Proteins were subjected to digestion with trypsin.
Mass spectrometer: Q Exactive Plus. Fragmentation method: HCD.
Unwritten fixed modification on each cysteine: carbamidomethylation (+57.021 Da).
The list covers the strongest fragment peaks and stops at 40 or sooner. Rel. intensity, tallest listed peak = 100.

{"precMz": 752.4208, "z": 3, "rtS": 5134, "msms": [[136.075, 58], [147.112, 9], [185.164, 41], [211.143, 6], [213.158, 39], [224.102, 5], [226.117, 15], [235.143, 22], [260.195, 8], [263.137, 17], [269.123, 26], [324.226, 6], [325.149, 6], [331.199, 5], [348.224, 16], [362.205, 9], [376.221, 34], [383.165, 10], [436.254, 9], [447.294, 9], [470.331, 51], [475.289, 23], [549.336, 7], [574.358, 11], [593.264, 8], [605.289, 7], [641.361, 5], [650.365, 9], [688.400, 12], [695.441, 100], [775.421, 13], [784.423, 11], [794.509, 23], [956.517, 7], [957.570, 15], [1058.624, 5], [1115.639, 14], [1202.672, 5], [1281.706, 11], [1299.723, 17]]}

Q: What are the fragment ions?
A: 147.11 y1 +K | 260.20 y2 +L | 470.33 y4 +PL | 695.44 y6 +PQ | 348.22 y6 2+ | 794.51 y7 +V | 957.57 y8 +Y | 1058.62 y9 +T | 1115.64 y10 +G | 1202.67 y11 +S | 1299.72 y12 +P | 650.37 y12 2+ | 784.42 y15 2+ +PGN | 213.16 b2 +LV | 376.22 b3 +Y | 475.29 b4 +V | 574.36 b5 +V | 688.40 b6 +N | 956.52 b9 +PGN | 1281.71 y12-H2O | 641.36 y12-H2O 2+ | 775.42 y15-H2O 2+ | 185.16 a2 | 447.29 a4 | 211.14 internal-PL | 226.12 internal-PQ | 235.14 internal-VY-CO | 263.14 internal-VY | 269.12 internal-NPG | 324.23 internal-PLL | 362.21 internal-VYV | 383.17 internal-NPGN | 436.25 internal-PQPL | 549.34 internal-PQPLL | 605.29 internal-PSGTYV | 136.08 immonium Y

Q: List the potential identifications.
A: LVYVVNPGNPSGTYVPQPLLK
Confidence in the match: 0.99

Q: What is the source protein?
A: Aminotransferase class I/classII large domain-containing protein (AXG93_1508s1070, A0A176WCJ0), residues 223 to 243.